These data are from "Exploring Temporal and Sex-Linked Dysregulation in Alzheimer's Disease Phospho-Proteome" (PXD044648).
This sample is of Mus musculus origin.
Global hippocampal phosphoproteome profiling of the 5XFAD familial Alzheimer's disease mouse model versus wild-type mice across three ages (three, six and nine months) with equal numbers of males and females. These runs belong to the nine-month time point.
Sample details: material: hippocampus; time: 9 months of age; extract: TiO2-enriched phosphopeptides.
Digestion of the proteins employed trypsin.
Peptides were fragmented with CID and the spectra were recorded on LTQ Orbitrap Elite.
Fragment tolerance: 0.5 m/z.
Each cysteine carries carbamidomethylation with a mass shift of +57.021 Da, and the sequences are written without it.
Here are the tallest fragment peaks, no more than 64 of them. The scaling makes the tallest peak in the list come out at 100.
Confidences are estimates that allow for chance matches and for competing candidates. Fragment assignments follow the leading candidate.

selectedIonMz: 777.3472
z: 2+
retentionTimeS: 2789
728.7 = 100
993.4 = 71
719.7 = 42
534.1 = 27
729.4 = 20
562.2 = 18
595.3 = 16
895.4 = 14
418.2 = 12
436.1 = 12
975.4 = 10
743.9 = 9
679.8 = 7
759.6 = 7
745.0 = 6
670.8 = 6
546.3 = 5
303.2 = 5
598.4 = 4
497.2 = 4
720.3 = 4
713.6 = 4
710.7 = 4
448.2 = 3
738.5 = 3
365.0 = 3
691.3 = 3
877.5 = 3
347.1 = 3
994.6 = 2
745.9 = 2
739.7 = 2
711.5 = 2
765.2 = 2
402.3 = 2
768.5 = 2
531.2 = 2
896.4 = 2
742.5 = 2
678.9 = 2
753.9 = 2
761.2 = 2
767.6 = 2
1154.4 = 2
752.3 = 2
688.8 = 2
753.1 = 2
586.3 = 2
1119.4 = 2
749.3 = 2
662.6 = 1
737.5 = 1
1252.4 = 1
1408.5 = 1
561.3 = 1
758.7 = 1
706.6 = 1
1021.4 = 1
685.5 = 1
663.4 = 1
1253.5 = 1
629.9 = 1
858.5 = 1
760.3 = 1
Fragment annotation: 402.3 y4, 598.4 y6 +PV, 713.6 y15²⁺, 728.7 precursor-H3PO4²⁺, 768.5 precursor-H2O²⁺
Peptide call: GATADDS[Phospho]GGGSPVLAAK
Certainty: highly likely
Runners-up: GATADDSGGGS[Phospho]PVLAAK (less likely)
The peaks do not settle the modification site.
Mods: phosphorylation on S7
Calculated mass: 1552.6770 Da
Error: +1.8 ppm
Intensity explained: 23%
Bond coverage: 3 of 16
From protein: Formin-2 (Fmn2, Q9JL04)
Precursor neutral mass: 1552.680 Da
Stretches of unproven order: G1-A2, T3-S11, P12-V13, L14-K17